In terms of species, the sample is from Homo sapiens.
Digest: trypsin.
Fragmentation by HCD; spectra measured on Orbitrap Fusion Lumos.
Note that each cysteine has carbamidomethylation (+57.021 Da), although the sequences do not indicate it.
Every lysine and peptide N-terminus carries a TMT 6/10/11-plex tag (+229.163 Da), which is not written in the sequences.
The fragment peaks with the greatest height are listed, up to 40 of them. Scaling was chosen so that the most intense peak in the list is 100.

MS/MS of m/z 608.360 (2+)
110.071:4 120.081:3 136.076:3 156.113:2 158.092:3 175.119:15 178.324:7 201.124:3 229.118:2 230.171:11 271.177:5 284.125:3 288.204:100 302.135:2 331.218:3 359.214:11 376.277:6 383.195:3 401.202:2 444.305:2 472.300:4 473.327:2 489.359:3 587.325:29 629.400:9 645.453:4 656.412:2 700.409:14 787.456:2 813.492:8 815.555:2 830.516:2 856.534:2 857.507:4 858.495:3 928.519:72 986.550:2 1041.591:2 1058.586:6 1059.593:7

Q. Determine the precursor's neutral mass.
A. Applying (m/z − 1.00728) × 2 yields 1214.705 Da.

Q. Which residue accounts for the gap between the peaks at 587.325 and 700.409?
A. The gap amounts to 113.084; the matching residue is leucine or isoleucine (L/I) at residue mass 113.084.

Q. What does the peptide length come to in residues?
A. Residue count: 8.

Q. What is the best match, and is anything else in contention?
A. EIDLLDIR 99%

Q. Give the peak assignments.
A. 175.119: y1, 288.204: y2, 629.400: y5, 857.507: y7, 359.214: b1, 472.300: b2, 587.325: b3, 700.409: b4, 813.492: b5, 928.519: b6, 158.092: y1-NH3, 271.177: y2-NH3, 331.218: a1, 444.305: a2, 201.124: internal ID-CO, 229.118: internal ID, 230.171: whole tag

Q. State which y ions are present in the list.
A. y1, y2, y5 and y7.